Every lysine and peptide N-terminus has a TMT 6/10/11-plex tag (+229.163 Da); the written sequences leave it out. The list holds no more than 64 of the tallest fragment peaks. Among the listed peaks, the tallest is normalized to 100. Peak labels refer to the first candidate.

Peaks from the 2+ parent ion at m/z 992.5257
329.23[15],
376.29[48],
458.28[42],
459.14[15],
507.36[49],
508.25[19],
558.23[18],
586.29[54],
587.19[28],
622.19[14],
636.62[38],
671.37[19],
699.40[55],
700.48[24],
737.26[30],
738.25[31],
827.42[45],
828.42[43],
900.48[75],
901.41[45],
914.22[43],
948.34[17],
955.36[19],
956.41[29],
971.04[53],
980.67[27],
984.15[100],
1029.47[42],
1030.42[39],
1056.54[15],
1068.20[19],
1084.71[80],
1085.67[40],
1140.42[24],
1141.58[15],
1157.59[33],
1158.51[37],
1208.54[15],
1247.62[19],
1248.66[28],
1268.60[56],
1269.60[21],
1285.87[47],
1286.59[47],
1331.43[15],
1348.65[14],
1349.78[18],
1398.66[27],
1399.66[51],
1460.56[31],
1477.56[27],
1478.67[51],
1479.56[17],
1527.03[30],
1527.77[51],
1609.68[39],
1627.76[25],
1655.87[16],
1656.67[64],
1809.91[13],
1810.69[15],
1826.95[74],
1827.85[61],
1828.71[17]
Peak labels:
376.29 → y1
507.36 → y2
900.48 → y5
1029.47 → y6
1157.59 → y7
1398.66 → y9
1655.87 → y11
329.23 → b1
458.28 → b2
586.29 → b3
699.40 → b4
827.42 → b5
1084.71 → b7
1247.62 → b8
1348.65 → b9
558.23 → a3
671.37 → a4
459.14 → b2 iso1
508.25 → y2 iso1
700.48 → b4 iso1
901.41 → y5 iso1
1085.67 → b7 iso1
Sequence: VEQLQQEYTEMK (confidence 99%)
Mods: only the fixed ones | Formula: C81[13C]8H144N18[15N]2O28S | Precursor mass error: -1.0 ppm | Share of listed intensity explained: 36% | Bonds covered: 11 of 11 | Protein match: E3 ubiquitin/ISG15 ligase TRIM25 (TRIM25, Q14258) | Residues: 238-249 | Observed mass: 1983.037 Da | Stretches of unproven order: none

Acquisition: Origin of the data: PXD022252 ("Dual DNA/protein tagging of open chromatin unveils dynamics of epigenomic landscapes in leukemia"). Organism of origin: Homo sapiens. Sample conditions: material: nuclear lysate; extract: streptavidin enrichment of biotin-tagged chromatin proteins. Protease: trypsin. Mass spectrometer LTQ Orbitrap, fragmentation CID. Expect fragment mass errors of up to 0.5 m/z.